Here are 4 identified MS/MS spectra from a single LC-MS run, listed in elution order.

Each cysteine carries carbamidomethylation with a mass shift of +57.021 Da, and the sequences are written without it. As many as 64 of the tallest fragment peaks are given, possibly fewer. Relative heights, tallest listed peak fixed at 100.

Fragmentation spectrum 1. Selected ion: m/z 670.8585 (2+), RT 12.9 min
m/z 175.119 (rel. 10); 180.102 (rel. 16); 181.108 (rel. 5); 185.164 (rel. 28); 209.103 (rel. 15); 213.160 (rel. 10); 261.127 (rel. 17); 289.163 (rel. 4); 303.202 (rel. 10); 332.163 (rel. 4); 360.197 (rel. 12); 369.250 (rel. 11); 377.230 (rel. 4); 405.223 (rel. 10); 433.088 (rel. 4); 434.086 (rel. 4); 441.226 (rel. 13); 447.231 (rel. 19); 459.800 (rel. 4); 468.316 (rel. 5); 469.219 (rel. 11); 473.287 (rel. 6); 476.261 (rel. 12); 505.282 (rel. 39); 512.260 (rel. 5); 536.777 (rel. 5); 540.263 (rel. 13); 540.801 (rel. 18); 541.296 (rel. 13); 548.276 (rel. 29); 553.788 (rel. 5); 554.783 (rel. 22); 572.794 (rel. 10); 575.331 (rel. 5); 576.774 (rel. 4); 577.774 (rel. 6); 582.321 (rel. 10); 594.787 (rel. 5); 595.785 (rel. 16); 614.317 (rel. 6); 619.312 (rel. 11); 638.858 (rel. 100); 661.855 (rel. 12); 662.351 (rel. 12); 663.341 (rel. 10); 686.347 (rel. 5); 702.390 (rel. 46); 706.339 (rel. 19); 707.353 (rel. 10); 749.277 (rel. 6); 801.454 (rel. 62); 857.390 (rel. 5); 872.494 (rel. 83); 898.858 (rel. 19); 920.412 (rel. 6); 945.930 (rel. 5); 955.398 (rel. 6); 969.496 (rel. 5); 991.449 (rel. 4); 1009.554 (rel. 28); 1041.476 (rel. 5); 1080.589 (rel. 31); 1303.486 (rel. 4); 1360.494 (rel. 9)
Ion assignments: 638.858 parent-CH4SO²⁺; 872.494 y8; 801.454 y7; 702.390 y6; 505.282 y9²⁺; 1080.589 y10; 1009.554 y9; 540.801 y10²⁺; 261.127 b2; 209.103 int(AH); 441.226 a4; 540.263 b5; 662.351 parent-NH3²⁺; 476.261 b5-CH4SO; 360.197 y3; 661.855 parent-H2O²⁺; 469.219 b4; 405.223 b4-CH4SO; 582.321 y11-CH4SO²⁺; 175.119 y1; 614.317 y11²⁺; 473.287 y4; 575.331 b6-CH4SO; 181.108 int(AH-CO); 332.163 b3; 289.163 y2
Assignment: LM(ox)AHAVTQLANR, firm

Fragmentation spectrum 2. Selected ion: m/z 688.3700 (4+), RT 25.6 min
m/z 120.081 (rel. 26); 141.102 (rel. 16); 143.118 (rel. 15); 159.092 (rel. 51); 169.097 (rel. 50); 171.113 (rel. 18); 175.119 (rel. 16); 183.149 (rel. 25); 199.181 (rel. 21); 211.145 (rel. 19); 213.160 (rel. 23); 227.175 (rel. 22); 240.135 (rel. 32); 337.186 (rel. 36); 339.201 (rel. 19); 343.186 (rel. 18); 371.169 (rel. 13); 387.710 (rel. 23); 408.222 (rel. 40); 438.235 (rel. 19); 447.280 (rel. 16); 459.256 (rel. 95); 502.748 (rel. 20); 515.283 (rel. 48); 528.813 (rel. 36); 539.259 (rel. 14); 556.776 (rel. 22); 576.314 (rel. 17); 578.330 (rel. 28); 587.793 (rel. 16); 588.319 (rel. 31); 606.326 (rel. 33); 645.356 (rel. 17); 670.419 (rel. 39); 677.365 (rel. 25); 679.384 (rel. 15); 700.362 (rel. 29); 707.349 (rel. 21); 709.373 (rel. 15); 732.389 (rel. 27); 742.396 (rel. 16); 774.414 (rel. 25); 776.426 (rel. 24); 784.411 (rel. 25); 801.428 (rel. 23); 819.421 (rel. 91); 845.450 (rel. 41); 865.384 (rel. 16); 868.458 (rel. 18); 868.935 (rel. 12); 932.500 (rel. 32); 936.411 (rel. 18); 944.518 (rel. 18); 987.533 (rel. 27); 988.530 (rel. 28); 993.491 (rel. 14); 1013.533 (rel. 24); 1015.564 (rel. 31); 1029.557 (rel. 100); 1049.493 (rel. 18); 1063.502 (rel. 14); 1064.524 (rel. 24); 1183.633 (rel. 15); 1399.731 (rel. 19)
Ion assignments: 1029.557 y10; 459.256 y4; 819.421 y8; 159.092 W immonium; 169.097 int(AP); 515.283 y10²⁺; 408.222 int(PAPAA); 337.186 int(APAP); 240.135 int(APA); 932.500 y9; 1015.564 b12; 700.362 y13²⁺; 578.330 b7; 732.389 y7; 183.149 int(PL-CO); 784.411 y15²⁺; 776.426 b9; 211.145 int(PL); 339.201 b4; 1399.731 y13; 438.235 int(PAAPT); 944.518 b11; 868.458 y17²⁺; 171.113 b2; 645.356 y6; 141.102 int(AP-CO); 1183.633 b14; 143.118 a2; 539.259 int(PAPSW); 371.169 int(PSW)
Assignment: VAPAPAAPTPAAPAPAPSWPLSSSVPSQK, firm

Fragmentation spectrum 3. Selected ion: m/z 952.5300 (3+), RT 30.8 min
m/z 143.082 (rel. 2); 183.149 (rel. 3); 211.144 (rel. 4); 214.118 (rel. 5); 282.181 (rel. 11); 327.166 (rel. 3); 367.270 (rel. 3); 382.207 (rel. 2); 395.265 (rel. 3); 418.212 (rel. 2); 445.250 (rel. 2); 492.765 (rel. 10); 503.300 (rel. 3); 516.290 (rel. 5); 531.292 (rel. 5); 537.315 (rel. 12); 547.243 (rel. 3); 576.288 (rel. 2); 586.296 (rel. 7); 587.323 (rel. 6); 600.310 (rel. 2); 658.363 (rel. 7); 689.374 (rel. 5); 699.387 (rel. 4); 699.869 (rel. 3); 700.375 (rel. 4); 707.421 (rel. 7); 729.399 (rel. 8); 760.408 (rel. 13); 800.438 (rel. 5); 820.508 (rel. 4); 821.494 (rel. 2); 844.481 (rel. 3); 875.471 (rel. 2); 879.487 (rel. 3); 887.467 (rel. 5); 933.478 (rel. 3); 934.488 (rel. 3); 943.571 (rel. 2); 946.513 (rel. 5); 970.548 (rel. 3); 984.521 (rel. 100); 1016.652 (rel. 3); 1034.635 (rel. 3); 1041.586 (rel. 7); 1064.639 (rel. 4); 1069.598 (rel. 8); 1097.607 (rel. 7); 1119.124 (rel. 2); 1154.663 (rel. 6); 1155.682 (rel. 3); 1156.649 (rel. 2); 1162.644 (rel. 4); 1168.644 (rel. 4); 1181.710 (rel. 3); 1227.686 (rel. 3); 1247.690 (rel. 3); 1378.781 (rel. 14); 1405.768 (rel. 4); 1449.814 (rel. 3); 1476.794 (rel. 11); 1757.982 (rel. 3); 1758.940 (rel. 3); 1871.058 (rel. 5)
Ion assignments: 984.521 y12; 1378.781 y16; 282.181 int(LAP); 1476.794 b16; 492.765 y12²⁺; 729.399 y9; 1069.598 y24²⁺; 1097.607 y13; 658.363 y8; 587.323 y7; 214.118 b3; 800.438 y10; 946.513 parent-NH3³⁺; 887.467 y11; 531.292 b6; 516.290 y6; 1871.058 b20; 1168.644 y14; 1162.644 y26²⁺; 699.387 b8-H2O; 211.144 int(PL); 1405.768 b15; 1247.690 y28²⁺; 1757.982 b19; 1449.814 y17; 503.300 a6; 879.487 b19²⁺; 183.149 int(PL-CO); 327.166 int(PSAA); 395.265 int(LAPL); 418.212 b5; 445.250 y5; 600.310 b7-H2O; 143.082 b2; 576.288 int(PNVHGA); 1119.124 y25²⁺
Assignment: AAAFGLSVPNVHGALAPLAIPSAAAAAAAAGR as its M+1 isotope, good

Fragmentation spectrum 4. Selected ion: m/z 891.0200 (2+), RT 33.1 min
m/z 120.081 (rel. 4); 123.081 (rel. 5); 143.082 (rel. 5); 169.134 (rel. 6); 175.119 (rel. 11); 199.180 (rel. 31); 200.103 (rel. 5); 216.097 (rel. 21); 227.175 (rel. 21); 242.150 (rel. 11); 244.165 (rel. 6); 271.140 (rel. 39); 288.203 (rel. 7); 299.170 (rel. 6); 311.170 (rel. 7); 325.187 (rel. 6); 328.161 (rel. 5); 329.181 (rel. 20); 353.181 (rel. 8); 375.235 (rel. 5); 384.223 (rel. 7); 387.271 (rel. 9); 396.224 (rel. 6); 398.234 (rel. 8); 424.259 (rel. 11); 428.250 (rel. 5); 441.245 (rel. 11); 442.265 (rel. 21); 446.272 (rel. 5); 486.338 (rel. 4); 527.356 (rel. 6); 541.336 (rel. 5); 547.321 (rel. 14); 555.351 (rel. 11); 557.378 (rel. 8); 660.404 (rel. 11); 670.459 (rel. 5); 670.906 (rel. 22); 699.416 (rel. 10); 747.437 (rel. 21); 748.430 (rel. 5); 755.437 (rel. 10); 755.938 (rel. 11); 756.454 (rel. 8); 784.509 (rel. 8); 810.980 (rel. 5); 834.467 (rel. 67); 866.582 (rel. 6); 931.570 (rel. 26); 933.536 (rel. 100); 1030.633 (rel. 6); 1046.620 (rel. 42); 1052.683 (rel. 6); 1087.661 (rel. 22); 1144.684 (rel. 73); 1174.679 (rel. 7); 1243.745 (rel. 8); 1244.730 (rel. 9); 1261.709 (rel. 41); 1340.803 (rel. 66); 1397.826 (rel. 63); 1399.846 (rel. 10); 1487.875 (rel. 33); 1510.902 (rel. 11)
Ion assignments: 1144.684 y11; 1340.803 y13; 1397.826 y14; 271.140 b3; 931.570 y8; 670.906 y13²⁺; 1087.661 y10; 441.245 b5; 175.119 y1; 1510.902 y15; 242.150 int(QL); 699.416 y14²⁺; 387.271 y3; 1243.745 y12; 557.378 y5; 784.509 y7; 384.223 b4; 288.203 y2; 311.170 int(GPVG); 1030.633 y9; 396.224 int(QLGP); 299.170 int(QLG); 143.082 b2; 200.103 int(AQ); 670.459 y6; 120.081 F immonium; 486.338 y4
Assignment: AAQLGPVGGVFNLAVVLR, good

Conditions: In terms of species, the sample is from Homo sapiens. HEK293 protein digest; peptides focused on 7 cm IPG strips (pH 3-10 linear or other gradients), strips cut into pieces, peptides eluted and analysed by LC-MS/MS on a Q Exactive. The sample: run type: fraction series; strain: HEK293; material: cells; fraction: 20. Fragmentation mode: HCD.